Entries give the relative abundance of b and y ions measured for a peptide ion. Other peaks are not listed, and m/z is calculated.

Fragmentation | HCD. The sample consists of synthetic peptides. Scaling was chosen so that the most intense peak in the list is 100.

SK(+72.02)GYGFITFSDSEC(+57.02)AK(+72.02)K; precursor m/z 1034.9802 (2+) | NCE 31
147.113	46	y1
288.155	88	b2
345.177	100	b3
347.229	21	y2
418.266	7	y3
508.240	19	b4
565.262	9	b5
712.330	19	b6
746.336	11	b13 2+
825.414	26	b7
926.462	22	b8
996.430	21	y8
1073.530	5	b9
1275.589	6	b11
1561.720	24	y13
1781.805	3	y15

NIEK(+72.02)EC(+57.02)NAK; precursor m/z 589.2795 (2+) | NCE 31
147.113	100	y1
218.150	30	y2
228.134	73	b2
332.193	15	y3
357.177	33	b3
821.382	1	y6

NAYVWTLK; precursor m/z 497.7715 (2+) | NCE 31
147.113	39	y1
186.087	71	b2
260.197	31	y2
274.166	3	y4 2+
323.700	3	y5 2+
349.151	38	b3
361.245	51	y3
405.231	2	y6 2+
440.750	1	y7 2+
448.219	3	b4
547.324	88	y4
634.298	1	b5
646.392	87	y5
809.456	100	y6
848.430	1	b7
880.493	15	y7

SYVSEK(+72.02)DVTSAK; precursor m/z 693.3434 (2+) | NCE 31
147.113	10	y1
218.150	5	y2
251.103	100	b2
305.182	10	y3
350.171	14	b3
383.685	1	b6 2+
406.230	21	y4
410.724	2	y7 2+
437.203	2	b4
475.245	3	y8 2+
505.298	12	y5
518.761	6	y9 2+
541.256	1	b9 2+
566.246	1	b5
568.296	6	y10 2+
620.325	19	y6
649.827	1	y11 2+
766.362	17	b6
820.441	19	y7
881.389	1	b7
949.484	19	y8
1036.516	88	y9
1081.505	1	b9
1135.584	27	y10
1168.537	1	b10
1239.574	1	b11
1298.647	1	y11

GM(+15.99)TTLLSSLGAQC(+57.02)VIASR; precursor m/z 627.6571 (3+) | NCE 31
175.119	23	y1
205.064	10	b2
223.640	1	y4 2+
262.151	11	y2
273.174	1	y5 2+
306.112	2	b3
333.188	27	y3
407.159	2	b4
446.272	33	y4
452.737	1	y8 2+
481.248	3	y9 2+
545.341	18	y5
624.822	1	y12 2+
633.328	6	b6
737.906	1	y14 2+
807.392	2	b8
838.954	1	y16 2+
920.476	1	b9
961.488	100	y9
977.497	2	b10
1074.572	1	y10
1161.604	1	y11

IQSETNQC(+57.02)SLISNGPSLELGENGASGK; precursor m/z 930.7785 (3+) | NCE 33
147.113	65	y1
181.605	100	y4 2+
204.134	20	y2
242.150	59	b2
329.182	53	b3
719.332	87	y8
801.374	25	b7
832.416	61	y9
961.458	35	y10
1161.521	29	b10
1258.627	30	y13
1315.649	31	y14

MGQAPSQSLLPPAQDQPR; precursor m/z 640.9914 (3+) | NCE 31
175.119	26	y1
189.069	1	b2
272.172	8	y2
317.128	3	b3
388.165	8	b4
400.230	15	y3
406.206	26	y7 2+
454.733	85	y8 2+
515.257	10	y4
643.316	3	y5
700.308	1	b7
714.353	16	y6
787.340	9	b8
811.406	45	y7
895.463	11	y17 2+
900.424	16	b9
908.458	100	y8
1013.508	10	b10
1021.543	17	y9
1604.839	1	y15

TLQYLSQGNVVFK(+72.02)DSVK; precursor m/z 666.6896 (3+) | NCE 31
147.113	44	y1
215.139	29	b2
246.181	10	y2
333.213	19	y3
343.198	13	b3
448.240	26	y4
506.261	5	b4
619.345	17	b5
648.356	79	y5
795.425	100	y6
834.436	15	b7
891.457	5	b8
892.465	10	y15 2+
894.493	37	y7
993.562	12	y8
1005.500	15	b9
1107.604	2	y9
1379.717	5	y12

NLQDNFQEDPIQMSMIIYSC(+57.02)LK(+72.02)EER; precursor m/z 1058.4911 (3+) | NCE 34
175.119	100	y1
217.106	29	y3 2+
228.134	39	b2
304.162	65	y2
356.193	45	b3
433.204	62	y3
585.263	27	b5
633.320	61	y4
732.331	55	b6
746.404	42	y5
989.432	21	b8
1104.459	91	b9
1314.596	28	b11